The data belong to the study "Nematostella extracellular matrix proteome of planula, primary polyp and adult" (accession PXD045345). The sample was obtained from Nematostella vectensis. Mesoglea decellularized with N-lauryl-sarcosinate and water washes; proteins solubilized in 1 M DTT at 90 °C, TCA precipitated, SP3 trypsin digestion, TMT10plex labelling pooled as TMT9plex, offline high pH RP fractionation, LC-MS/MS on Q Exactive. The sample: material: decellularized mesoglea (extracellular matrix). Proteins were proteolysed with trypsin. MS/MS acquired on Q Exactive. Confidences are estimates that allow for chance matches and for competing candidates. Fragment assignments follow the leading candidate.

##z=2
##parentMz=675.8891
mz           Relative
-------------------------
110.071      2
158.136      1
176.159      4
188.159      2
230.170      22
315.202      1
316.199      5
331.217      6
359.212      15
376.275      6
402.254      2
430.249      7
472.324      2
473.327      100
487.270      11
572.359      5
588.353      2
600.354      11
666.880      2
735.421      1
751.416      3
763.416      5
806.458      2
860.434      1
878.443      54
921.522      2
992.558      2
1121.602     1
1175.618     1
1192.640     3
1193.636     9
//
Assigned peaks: 376.275 [y1 +K[TMT6plex]] | 473.327 [y2 +P] | 588.353 [y3 +D] | 751.416 [y4 +Y] | 921.522 [y6 +GI] | 992.558 [y7 +A] | 359.212 [b1 +[TMT6plex]-E] | 430.249 [b2 +A] | 487.270 [b3 +G] | 600.354 [b4 +I] | 763.416 [b5 +Y] | 878.443 [b6 +D] | 860.434 [b6-H2O] | 331.217 [a1] | 402.254 [a2] | 572.359 [a4] | 735.421 [a5] | 666.880 [parent-H2O^2+] | 230.170 [whole tag]
ID: [TMT6plex]-EAGIYDPK[TMT6plex]
Estimated probability: 99%
Modified residues: a TMT 6/10/11-plex tag on the N-terminus and a TMT 6/10/11-plex tag on K8
Formula: C56[13C]8H101N11[15N]2O18
Monoisotopic mass: 1349.7597 Da
Error: +2.9 ppm
Backbone bonds with an ion: 7 of 7
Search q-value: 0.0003
Precursor neutral mass: 1349.764 Da